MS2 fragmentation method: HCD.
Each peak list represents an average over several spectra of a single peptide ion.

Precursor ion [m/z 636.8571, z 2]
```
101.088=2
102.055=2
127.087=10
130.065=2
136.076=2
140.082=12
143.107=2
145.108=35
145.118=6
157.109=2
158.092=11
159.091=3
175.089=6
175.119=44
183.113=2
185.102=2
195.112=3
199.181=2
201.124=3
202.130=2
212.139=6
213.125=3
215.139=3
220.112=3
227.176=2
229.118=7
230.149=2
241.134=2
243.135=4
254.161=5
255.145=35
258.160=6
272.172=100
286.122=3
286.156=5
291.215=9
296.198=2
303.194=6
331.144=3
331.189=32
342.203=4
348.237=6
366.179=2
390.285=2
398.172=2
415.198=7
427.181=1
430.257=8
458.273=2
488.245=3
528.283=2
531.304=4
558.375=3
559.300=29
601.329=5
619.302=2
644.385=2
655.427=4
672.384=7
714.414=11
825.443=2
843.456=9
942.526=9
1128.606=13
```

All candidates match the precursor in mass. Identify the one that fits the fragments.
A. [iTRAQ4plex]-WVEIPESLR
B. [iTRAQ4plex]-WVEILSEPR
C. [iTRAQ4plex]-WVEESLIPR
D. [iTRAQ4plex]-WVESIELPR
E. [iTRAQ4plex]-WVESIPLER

Select B ([iTRAQ4plex]-WVEILSEPR). Matched b and y ions by option: 9 for A, 11 for B, 8 for C, 8 for D and 7 for E.

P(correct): 0.99
Annotated peaks: 102.055 [E immonium]; 145.108 [cleaved tag]; 157.109 [y1-H2O]; 158.092 [y1-NH3]; 159.091 [W immonium]; 175.119 [y1]; 183.113 [internal-LS-H2O]; 199.181 [internal-IL-CO]; 201.124 [internal-LS]; 215.139 [internal-EI-CO]; 227.176 [internal-IL]; 229.118 [internal-VE]; 243.135 [internal-EI]; 254.161 [y2-H2O]; 255.145 [y2-NH3]; 272.172 [y2]; 303.194 [a1]; 331.189 [b1]; 342.203 [internal-VEI]; 430.257 [b2]; 488.245 [y4]; 531.304 [a3]; 559.300 [b3]; 601.329 [y5]; 644.385 [a4]; 672.384 [b4]; 714.414 [y6]; 825.443 [y7-H2O]; 843.456 [y7]; 942.526 [y8]